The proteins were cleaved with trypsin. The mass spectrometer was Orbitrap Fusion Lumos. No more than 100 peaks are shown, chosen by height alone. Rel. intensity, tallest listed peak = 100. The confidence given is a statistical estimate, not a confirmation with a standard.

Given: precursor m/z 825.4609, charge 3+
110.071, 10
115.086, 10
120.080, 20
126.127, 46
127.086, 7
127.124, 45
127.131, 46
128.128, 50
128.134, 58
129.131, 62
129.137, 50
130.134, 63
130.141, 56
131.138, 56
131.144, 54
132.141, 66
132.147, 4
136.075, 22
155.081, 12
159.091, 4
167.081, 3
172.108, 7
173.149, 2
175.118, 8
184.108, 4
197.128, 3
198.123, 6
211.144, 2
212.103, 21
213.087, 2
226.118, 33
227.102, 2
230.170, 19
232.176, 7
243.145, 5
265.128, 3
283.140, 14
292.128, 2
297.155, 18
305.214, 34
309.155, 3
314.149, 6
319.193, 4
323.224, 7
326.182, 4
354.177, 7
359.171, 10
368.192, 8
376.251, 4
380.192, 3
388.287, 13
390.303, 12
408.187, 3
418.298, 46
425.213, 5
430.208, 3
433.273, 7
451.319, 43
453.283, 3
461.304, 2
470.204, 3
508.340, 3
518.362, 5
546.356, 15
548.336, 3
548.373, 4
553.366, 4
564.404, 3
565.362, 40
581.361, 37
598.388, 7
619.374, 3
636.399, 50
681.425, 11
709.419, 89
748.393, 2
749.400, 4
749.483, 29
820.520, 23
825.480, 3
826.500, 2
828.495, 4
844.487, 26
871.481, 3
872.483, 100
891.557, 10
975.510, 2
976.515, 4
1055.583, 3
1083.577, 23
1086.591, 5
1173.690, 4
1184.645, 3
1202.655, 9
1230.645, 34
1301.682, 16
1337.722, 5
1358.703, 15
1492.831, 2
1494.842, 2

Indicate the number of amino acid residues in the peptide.
Number of residues: 17.

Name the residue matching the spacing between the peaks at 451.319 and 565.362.
The gap amounts to 114.043; the matching residue is asparagine (N) at residue mass 114.043.

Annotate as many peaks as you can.
y1 +K(tmtpro) = 451.319 | y2 +N = 565.362 | y3 +A = 636.399 | y4 +L = 749.483 | y5 +A = 820.520 | y6 +A = 891.557 | y9 +GPQ = 1173.690 | b1 +(tmtpro)-L = 418.298 | b2 +Y = 581.361 | b3 +Q = 709.419 | b4 +Y = 872.483 | b6 +PN = 1083.577 | b7 +F = 1230.645 | b8 +A = 1301.682 | b9 +G = 1358.703 | y2-NH3 = 548.336 | y3-NH3 = 619.374 | a1 = 390.303 | a2 = 553.366 | a3 = 681.425 | a4 = 844.487 | a6 = 1055.583 | a7 = 1202.655 | internal GP-CO = 127.086 | internal GP = 155.081 | internal PN-CO = 184.108 | internal PQ-CO = 198.123 | internal PN = 212.103 | internal PQ = 226.118 | internal GPQ = 283.140 | internal YQ = 292.128 | internal PQA = 297.155 | internal AGPQ = 354.177 | internal PNF = 359.171 | internal PQAA = 368.192 | internal PNFA = 430.208 | immonium F = 120.080 | immonium Y = 136.075 | whole tag = 305.214 | tag reporter = 126.127 | tag reporter = 127.124 | tag reporter = 127.131 | tag reporter = 128.128 | tag reporter = 128.134 | tag reporter = 129.131 | tag reporter = 129.137 | tag reporter = 130.134 | tag reporter = 130.141 | tag reporter = 131.138 | tag reporter = 131.144 | tag reporter = 132.141 | tag reporter = 132.147

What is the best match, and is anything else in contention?
(tmtpro)-LYQYPNFAGPQAALANK(tmtpro) (confident)